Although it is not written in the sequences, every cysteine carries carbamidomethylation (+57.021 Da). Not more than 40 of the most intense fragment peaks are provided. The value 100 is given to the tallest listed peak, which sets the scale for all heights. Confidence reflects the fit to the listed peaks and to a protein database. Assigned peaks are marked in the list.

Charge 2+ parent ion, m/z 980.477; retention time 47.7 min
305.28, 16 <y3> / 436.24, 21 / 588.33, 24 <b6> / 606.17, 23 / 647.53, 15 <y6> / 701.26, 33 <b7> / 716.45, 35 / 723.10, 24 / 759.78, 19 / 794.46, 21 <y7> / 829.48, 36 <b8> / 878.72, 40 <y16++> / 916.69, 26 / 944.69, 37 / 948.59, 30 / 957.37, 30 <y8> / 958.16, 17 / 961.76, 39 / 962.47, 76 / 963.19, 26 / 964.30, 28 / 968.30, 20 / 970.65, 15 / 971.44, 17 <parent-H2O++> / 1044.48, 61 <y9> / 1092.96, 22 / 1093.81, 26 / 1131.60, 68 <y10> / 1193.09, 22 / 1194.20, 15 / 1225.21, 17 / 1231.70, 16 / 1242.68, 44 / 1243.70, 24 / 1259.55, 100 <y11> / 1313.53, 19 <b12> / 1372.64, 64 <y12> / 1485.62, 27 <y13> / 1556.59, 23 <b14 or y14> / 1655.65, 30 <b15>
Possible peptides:
1) M(ox)GAQALIQSSYFENVGTK, 0.99
Modified residues: oxidation on M1
Molecular formula: C85H134N22O29S
Intensity explained: 50%
Observed mass: 1958.939 Da

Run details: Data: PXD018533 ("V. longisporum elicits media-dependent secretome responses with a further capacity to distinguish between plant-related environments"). Source organism: Verticillium longisporum. Recorded for this sample: strain: Vl43; material: culture supernatant (exoproteome); medium: simulated xylem medium; time: 4 days in test medium after 4 days pre-culture. Digest: trypsin. MS2 spectra: CID, acquired on LTQ Orbitrap Velos. Fragment m/z values are accurate only to about 0.5.